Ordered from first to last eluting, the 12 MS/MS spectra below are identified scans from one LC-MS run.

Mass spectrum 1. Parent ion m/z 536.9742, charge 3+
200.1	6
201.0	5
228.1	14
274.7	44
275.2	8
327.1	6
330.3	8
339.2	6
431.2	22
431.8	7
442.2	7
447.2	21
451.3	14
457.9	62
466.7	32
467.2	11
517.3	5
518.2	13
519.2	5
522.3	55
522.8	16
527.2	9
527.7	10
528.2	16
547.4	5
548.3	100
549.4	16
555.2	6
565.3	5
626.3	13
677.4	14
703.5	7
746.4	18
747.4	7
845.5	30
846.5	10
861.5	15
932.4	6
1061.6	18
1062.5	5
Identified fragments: y1+ at 451.3, y2+ at 548.3, y2++ at 274.7, y3+ at 677.4, y3++ at 339.2, b4+ at 703.5, b6+ at 861.5, b6++ at 431.2, b7+ at 932.4, b7++ at 466.7, b8+ at 1061.6, b2-H2O+ at 517.3, b2-NH3+ at 518.2, b7-H2O++ at 457.9, b8-H2O++ at 522.3, b2-NH3+ iso1 at 519.2, y2+ iso1 at 549.4, b8+ iso1 at 1062.5
Shortlist:
1) [+304.2071]-TEPAGTAEPK[+304.2071]: 0.99
Modifications: a TMTpro tag on the N-terminus and a TMTpro tag on K10
Elemental formula: C58[13C]14H119N13[15N]4O23
Calculated mass: 1607.9016 Da
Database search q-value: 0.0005
Observed mass: 1607.901 Da

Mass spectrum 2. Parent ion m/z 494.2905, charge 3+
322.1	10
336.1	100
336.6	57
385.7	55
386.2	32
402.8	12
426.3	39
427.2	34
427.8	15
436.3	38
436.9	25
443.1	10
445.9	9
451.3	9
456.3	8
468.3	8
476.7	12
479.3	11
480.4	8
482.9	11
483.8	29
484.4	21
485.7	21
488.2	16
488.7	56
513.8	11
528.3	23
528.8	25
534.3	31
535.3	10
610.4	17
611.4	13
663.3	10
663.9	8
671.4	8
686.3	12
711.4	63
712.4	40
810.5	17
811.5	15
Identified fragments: y4+ at 426.3, y6+ at 610.4, y7+ at 711.4, y8+ at 810.5, b3+ at 534.3, b4+ at 671.4, b4++ at 336.1, b5++ at 385.7, b6++ at 436.3, b8++ at 528.3, b7-H2O++ at 483.8, b3+ iso1 at 535.3
Shortlist:
1) [+304.2071]-SAAHVTLAPGPR: 0.90
Modifications: a TMTpro tag on the N-terminus
Elemental formula: C59[13C]7H110N18[15N]2O18
Calculated mass: 1479.8483 Da
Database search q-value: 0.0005
Observed mass: 1479.850 Da

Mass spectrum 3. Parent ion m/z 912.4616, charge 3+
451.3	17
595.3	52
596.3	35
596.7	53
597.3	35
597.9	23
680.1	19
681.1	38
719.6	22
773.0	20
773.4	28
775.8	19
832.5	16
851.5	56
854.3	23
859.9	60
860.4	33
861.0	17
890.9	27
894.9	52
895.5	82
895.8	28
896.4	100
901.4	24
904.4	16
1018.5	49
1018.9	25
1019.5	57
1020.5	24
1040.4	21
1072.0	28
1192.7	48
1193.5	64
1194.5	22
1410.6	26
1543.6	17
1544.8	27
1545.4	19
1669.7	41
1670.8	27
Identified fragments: y1+ at 451.3, y3+ at 595.3, y9+ at 1192.7, y9++ at 596.7, y13++ at 775.8, y15++ at 859.9, y16++ at 894.9, b7+ at 832.5, b9+ at 1018.5, b15+ at 1543.6
Shortlist:
1) [+304.2071]-VGASAAADAPANGDAPGNDDVSGK[+304.2071]: 0.90
Modifications: a TMTpro tag on the N-terminus and a TMTpro tag on K24
Elemental formula: C101[13C]14H185N29[15N]4O43
Calculated mass: 2734.3655 Da
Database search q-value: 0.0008
Observed mass: 2734.363 Da

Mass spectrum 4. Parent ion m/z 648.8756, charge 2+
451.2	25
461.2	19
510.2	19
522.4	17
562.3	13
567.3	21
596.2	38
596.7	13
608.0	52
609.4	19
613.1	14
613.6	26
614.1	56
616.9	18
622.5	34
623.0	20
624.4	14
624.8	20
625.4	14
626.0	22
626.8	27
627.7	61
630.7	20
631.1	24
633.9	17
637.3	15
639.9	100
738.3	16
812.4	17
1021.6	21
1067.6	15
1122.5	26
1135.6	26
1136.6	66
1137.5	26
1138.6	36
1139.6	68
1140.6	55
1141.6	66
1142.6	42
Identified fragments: b3+ at 562.3, b8+ at 1021.6, b9+ at 1122.5, p-H2O++ at 639.9
Shortlist:
1) [+304.2071]-GSLTSSALTR: 0.90
Modifications: a TMTpro tag on the N-terminus
Elemental formula: C48[13C]7H98N14[15N]2O19
Calculated mass: 1295.7370 Da
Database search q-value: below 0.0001
Observed mass: 1295.737 Da

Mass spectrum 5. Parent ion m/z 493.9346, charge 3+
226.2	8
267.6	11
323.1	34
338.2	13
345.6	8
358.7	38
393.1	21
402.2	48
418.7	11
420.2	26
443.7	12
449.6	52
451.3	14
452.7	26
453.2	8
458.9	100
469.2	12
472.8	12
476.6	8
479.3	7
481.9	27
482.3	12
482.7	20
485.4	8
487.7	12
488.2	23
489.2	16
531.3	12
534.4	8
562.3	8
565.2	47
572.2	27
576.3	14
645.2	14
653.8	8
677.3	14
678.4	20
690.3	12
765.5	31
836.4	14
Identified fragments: y4+ at 489.2, y5+ at 576.3, y6+ at 677.3, y10++ at 531.3, b1+ at 420.2, b3+ at 562.3, b4+ at 690.3, b5++ at 402.2, b6++ at 452.7, b6-H2O++ at 443.7, a3+ at 534.4, p-H2O+++ at 488.2
Shortlist:
1) [+304.2071]-DAAQLTSGAWR: 0.99
Modifications: a TMTpro tag on the N-terminus
Elemental formula: C58[13C]7H103N17[15N]2O20
Calculated mass: 1478.7802 Da
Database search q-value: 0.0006
Observed mass: 1478.782 Da

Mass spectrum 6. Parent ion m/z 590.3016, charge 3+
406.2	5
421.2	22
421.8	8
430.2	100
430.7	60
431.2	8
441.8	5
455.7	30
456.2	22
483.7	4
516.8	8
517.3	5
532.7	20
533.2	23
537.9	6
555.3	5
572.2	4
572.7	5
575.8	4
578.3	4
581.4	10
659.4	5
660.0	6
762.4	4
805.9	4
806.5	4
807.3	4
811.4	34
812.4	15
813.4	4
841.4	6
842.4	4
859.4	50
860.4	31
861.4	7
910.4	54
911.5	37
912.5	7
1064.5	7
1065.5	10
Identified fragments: y6+ at 762.4, y7+ at 859.4, y7++ at 430.2, b2+ at 581.4, b4+ at 811.4, b5+ at 910.4, b5++ at 455.7, y7-H2O++ at 421.2, b4+ iso1 at 812.4, y7+ iso1 at 860.4, b5+ iso1 at 911.5
Shortlist:
1) [+304.2071]-YLDDVPTEDEIR: 0.90
Modifications: a TMTpro tag on the N-terminus
Elemental formula: C71[13C]7H122N16[15N]2O28
Calculated mass: 1767.8851 Da
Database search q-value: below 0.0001
Observed mass: 1767.883 Da

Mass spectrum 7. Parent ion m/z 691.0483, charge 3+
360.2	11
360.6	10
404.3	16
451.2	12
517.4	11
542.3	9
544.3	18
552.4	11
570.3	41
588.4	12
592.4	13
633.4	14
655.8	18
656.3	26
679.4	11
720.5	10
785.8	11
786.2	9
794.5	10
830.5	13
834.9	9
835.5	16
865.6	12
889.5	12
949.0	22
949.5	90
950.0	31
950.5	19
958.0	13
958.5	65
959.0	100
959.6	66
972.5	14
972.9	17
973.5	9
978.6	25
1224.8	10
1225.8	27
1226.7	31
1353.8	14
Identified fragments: y5+ at 633.4, y7+ at 889.5, b3++ at 360.2, b7++ at 542.3, b9++ at 656.3, b11++ at 785.8, b12++ at 834.9, b14++ at 949.5, a6+ at 958.5
Shortlist:
1) [+304.2071]-REEPLGPVQQMVLDR: 0.90
Modifications: a TMTpro tag on the N-terminus
Elemental formula: C83[13C]7H152N24[15N]2O27S
Calculated mass: 2070.1216 Da
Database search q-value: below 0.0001
Observed mass: 2070.123 Da

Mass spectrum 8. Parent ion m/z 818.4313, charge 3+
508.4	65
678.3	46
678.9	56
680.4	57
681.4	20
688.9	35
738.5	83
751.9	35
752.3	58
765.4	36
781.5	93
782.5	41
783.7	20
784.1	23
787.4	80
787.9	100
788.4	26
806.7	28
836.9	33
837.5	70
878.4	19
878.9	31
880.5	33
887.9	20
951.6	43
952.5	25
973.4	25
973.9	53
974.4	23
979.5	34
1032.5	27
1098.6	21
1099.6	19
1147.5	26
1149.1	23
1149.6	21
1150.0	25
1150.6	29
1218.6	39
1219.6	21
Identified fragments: y2+ at 508.4, y4+ at 680.4, y5+ at 781.5, y6+ at 880.5, y7+ at 951.6, y8+ at 1098.6, b7+ at 1032.5, b9+ at 1218.6, b10++ at 678.3, b11++ at 752.3, b12++ at 787.9, b13++ at 836.9, b16++ at 973.9, b14-H2O++ at 878.4, y4+ iso1 at 681.4, y5+ iso1 at 782.5, y7+ iso1 at 952.5, b9+ iso1 at 1219.6
Shortlist:
1) [+304.2071]-VEELAADADHFAVTGDGK[+304.2071]: 0.90
Modifications: a TMTpro tag on the N-terminus and a TMTpro tag on K18
Elemental formula: C95[13C]14H171N23[15N]4O36
Calculated mass: 2452.2731 Da
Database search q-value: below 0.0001
Observed mass: 2452.272 Da

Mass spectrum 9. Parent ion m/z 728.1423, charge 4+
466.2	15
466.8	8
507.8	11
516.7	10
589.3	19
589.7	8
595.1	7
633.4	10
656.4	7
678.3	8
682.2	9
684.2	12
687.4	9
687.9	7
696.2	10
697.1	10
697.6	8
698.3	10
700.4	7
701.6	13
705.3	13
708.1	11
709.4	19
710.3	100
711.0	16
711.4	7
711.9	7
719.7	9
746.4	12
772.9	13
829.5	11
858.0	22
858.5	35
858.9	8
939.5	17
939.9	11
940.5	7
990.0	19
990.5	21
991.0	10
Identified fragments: y15++ at 772.9, y16++ at 829.5, y17++ at 858.0, y18++ at 939.5, y19++ at 990.0, b3+ at 633.4
Shortlist:
1) [+304.2071]-QTVGQLTYGITTAVSLGGFAHEQAR: 0.90
Modifications: a TMTpro tag on the N-terminus
Elemental formula: C122[13C]7H206N34[15N]2O40
Calculated mass: 2908.5368 Da
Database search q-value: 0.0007
Observed mass: 2908.540 Da

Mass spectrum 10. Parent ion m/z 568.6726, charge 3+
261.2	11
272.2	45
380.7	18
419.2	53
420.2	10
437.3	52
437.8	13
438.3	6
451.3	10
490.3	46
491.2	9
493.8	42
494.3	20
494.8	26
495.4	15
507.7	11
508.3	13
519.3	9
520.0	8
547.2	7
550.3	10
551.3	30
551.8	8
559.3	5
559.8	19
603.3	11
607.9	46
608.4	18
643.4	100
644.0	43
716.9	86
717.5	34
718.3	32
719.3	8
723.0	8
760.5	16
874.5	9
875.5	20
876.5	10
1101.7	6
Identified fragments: y2+ at 272.2, y3+ at 419.2, y4+ at 490.3, y5+ at 603.3, y9++ at 508.3, b5+ at 760.5, b5++ at 380.7, b6++ at 437.3, b7++ at 493.8, b8+ at 1101.7, b8++ at 551.3, b9++ at 607.9, b10++ at 643.4, b11++ at 716.9, b3-NH3+ at 559.3, y3+ iso1 at 420.2, y4+ iso1 at 491.2
Shortlist:
1) [+304.2071]-TAVLALLDLAM[+15.9949]PR: 0.99
Modifications: a TMTpro tag on the N-terminus and oxidation on M11
Elemental formula: C70[13C]7H135N17[15N]2O21S
Calculated mass: 1702.9976 Da
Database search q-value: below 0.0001
Observed mass: 1702.996 Da

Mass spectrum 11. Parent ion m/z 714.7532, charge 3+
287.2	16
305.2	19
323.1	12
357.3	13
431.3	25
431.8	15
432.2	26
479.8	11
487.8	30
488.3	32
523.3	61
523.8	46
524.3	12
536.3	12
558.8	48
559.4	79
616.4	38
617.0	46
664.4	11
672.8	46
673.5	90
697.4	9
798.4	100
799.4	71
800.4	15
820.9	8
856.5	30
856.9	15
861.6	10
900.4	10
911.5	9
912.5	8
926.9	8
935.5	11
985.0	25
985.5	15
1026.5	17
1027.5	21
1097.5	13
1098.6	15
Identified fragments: y5+ at 559.4, y8+ at 798.4, y9+ at 911.5, y10+ at 1026.5, y11+ at 1097.5, b6+ at 861.6, b9++ at 558.8, b10++ at 616.4, b11++ at 672.8, b15++ at 856.9, b17++ at 935.5, b18++ at 985.0, b8-H2O+ at 1027.5, b9-H2O+ at 1098.6
Shortlist:
1) [+304.2071]-STLLAALAADLPAAEGVVR: 0.90
Modifications: a TMTpro tag on the N-terminus
Elemental formula: C89[13C]7H165N23[15N]2O29
Calculated mass: 2141.2381 Da
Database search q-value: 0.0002
Observed mass: 2141.238 Da

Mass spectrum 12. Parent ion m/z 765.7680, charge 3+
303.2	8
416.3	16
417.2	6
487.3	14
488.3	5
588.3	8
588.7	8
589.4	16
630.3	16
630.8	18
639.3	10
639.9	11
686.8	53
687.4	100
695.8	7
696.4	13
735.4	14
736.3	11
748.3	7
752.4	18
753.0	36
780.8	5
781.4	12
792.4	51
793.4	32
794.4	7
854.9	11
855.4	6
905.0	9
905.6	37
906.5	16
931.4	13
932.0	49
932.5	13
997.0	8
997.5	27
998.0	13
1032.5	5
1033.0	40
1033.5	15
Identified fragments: y3+ at 303.2, y4+ at 416.3, y5+ at 487.3, y6+ at 588.3, y7+ at 735.4, y8+ at 792.4, y9+ at 905.6, b10++ at 639.3, b11++ at 695.8, b12++ at 752.4, b13++ at 781.4, b14++ at 854.9, b15++ at 905.0, b17++ at 997.5, b18++ at 1033.0, b10-H2O++ at 630.3, b11-H2O++ at 686.8, b16-H2O++ at 931.4, y4+ iso1 at 417.2, y5+ iso1 at 488.3, y8+ iso1 at 793.4, y9+ iso1 at 906.5
Shortlist:
1) [+304.2071]-AVTSDLADVTILGFTALAGR: 0.90
Modifications: a TMTpro tag on the N-terminus
Elemental formula: C96[13C]7H172N24[15N]2O32
Calculated mass: 2294.2807 Da
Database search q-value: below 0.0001
Observed mass: 2294.282 Da

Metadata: Organism of origin: Streptomyces formicae. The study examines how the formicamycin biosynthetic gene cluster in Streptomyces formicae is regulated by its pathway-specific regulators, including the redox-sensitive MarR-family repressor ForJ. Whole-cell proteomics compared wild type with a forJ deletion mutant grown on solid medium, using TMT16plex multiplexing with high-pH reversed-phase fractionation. Sample details: material: whole-cell biomass; medium: SFM agar; time: 5 days growth. Protease used: trypsin. Which instrument and fragmentation? Orbitrap Eclipse and CID. MS2 resolution: low (0.5 m/z tolerance).